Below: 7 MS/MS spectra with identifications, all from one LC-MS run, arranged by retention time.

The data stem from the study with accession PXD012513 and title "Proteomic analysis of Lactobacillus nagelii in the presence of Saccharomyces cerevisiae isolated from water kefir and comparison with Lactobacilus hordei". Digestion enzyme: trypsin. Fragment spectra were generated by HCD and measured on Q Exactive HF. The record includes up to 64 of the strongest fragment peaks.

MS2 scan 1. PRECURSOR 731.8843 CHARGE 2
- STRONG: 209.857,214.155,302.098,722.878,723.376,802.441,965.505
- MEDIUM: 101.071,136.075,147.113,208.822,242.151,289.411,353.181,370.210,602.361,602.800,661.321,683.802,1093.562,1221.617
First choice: QIQQYAEKNNVK
Estimated confidence: very high, 99%
Also possible: -
Ions assigned: 147.113: y1 | 602.361: y5 | 802.441: y7 | 965.505: y8 | 1093.562: y9 | 1221.617: y10 | 242.151: b2 | 370.210: b3 | 661.321: b5 | 602.800: y10-17^2 | 353.181: b3-17 | 101.071: a1 | 214.155: a2 | 722.878: precursor-18^2 | 723.376: precursor-17^2 | 136.075: Y immonium

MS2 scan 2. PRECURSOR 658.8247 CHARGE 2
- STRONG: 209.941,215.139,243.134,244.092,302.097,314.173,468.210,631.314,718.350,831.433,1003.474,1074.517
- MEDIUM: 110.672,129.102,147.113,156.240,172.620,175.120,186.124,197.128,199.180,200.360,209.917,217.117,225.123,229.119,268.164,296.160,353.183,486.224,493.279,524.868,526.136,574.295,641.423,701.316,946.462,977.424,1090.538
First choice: ELAGDLSGGNQQK
Estimated confidence: very high, 99%
Also possible: -
Ions assigned: 147.113: y1 | 574.295: y5 | 631.314: y6 | 718.350: y7 | 831.433: y8 | 946.462: y9 | 1003.474: y10 | 1074.517: y11 | 243.134: b2 | 314.173: b3 | 486.224: b5 | 129.102: y1-18 | 701.316: y7-17 | 225.123: b2-18 | 296.160: b3-18 | 353.183: b4-18 | 468.210: b5-18 | 215.139: a2 | 229.119: internal DL | 244.092: internal AGD

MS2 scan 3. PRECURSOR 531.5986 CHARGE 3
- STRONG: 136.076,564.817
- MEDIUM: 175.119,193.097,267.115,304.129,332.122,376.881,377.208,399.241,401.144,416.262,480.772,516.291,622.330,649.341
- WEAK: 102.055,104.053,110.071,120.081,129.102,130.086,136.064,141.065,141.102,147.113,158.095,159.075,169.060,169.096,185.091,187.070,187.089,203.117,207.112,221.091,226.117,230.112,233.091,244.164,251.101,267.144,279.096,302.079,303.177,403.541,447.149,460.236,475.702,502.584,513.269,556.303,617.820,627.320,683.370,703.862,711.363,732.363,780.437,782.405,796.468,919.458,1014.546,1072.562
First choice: EGYDPAYGARPLQR
Estimated confidence: very high, 99%
Also possible: -
Ions assigned: 175.119: y1 | 303.177: y2 | 416.262: y3 | 399.241: y7^2 | 480.772: y8^2 | 516.291: y9^2 | 564.817: y10^2 | 622.330: y11^2 | 703.862: y12^2 | 187.070: b2 | 1014.546: y9-17 | 556.303: y10-17^2 | 169.060: b2-18 | 332.122: b3-18 | 447.149: b4-18 | 102.055: a1 | 159.075: a2 | 141.102: internal PA-28 | 169.096: internal PA | 193.097: internal GY-28 | 221.091: internal GY | 251.101: internal YD-28 | 279.096: internal YD | 136.076: Y immonium

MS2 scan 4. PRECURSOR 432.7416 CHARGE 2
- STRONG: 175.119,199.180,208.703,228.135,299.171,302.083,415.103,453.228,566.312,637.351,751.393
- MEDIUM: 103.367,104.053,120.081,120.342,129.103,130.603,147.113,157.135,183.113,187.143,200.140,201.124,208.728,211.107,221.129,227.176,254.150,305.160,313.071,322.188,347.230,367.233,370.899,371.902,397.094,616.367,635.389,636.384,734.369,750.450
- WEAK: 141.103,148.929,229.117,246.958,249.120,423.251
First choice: INAIMFR
Estimated confidence: very high, 99%
Also possible: -
Ions assigned: 175.119: y1 | 322.188: y2 | 453.228: y3 | 566.312: y4 | 637.351: y5 | 751.393: y6 | 228.135: b2 | 299.171: b3 | 305.160: y2-17 | 734.369: y6-17 | 211.107: b2-17 | 200.140: a2 | 104.053: M immonium | 120.081: F immonium

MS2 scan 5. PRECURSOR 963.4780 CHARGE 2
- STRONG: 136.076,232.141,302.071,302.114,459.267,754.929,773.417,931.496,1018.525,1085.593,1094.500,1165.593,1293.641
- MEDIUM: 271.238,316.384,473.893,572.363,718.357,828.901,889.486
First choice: LANGNYQFSSANSINIGR
Estimated confidence: high, 90%
Also possible: -
Ions assigned: 232.141: y2 | 459.267: y4 | 773.417: y7 | 931.496: y9 | 1018.525: y10 | 1165.593: y11 | 1293.641: y12 | 136.076: Y immonium

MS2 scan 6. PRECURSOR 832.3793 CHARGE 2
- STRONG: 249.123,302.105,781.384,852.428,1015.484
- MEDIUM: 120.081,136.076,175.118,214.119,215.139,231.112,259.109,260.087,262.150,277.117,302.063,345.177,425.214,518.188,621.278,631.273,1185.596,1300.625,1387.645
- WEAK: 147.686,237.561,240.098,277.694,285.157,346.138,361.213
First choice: EFSDGIYANEIYSR
Estimated confidence: very high, 99%
Also possible: -
Ions assigned: 175.118: y1 | 262.150: y2 | 425.214: y3 | 781.384: y6 | 852.428: y7 | 1015.484: y8 | 1185.596: y10 | 1300.625: y11 | 1387.645: y12 | 277.117: b2 | 259.109: b2-18 | 346.138: b3-18 | 518.188: b5-18 | 631.273: b6-18 | 249.123: a2 | 260.087: internal SDG | 120.081: F immonium | 136.076: Y immonium

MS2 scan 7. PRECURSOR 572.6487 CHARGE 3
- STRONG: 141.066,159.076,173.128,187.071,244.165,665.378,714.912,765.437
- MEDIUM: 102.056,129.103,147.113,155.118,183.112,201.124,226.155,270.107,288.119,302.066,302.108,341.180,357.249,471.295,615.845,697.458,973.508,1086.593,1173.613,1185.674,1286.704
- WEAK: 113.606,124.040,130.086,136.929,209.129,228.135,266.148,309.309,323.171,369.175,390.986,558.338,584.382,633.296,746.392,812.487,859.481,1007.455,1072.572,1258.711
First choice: GETVVDRFDLLNLPK
Estimated confidence: very high, 99%
Also possible: -
Ions assigned: 147.113: y1 | 244.165: y2 | 357.249: y3 | 471.295: y4 | 584.382: y5 | 697.458: y6 | 812.487: y7 | 558.338: y9^2 | 615.845: y10^2 | 665.378: y11^2 | 714.912: y12^2 | 765.437: y13^2 | 187.071: b2 | 288.119: b3 | 129.103: y1-18 | 130.086: y1-17 | 226.155: y2-18 | 270.107: b3-18 | 369.175: b4-18 | 159.076: a2 | 173.128: internal TV-28 | 183.112: internal TV-18 | 201.124: internal TV | 228.135: internal LN | 102.056: E immonium